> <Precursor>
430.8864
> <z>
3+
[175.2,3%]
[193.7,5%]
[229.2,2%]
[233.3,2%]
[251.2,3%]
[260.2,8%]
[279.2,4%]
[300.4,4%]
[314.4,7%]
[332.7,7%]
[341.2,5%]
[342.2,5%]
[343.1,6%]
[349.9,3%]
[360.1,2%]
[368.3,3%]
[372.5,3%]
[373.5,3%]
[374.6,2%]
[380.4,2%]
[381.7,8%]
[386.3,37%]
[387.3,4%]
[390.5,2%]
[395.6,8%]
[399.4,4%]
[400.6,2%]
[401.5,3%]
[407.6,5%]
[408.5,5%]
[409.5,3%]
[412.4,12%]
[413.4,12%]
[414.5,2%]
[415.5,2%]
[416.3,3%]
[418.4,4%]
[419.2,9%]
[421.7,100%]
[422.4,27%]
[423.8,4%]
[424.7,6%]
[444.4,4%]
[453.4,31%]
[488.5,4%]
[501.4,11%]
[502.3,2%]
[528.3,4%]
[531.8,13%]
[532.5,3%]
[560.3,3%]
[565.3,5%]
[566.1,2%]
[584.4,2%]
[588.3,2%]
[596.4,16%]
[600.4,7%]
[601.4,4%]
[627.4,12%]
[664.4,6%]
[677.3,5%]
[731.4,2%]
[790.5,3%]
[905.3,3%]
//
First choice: VERLEYDPNR (confidence 0.99)
Modified residues: none | Precursor mass error: +0.7 ppm | Matched intensity: 30% | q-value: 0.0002 | Precursor neutral mass: 1289.637 Da
Peaks accounted for:
y3	386.3
b7²⁺	453.4
y9²⁺	596.4
y8²⁺	531.8
b5	627.4
y4	501.4
y5²⁺	332.7
y5	664.4
y3+i	387.3
b6	790.5
y1	175.2
b2	229.2
y4+i	502.3

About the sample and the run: The digesting enzyme was trypsin. Low-resolution MS/MS; allow 0.5 m/z on fragment masses.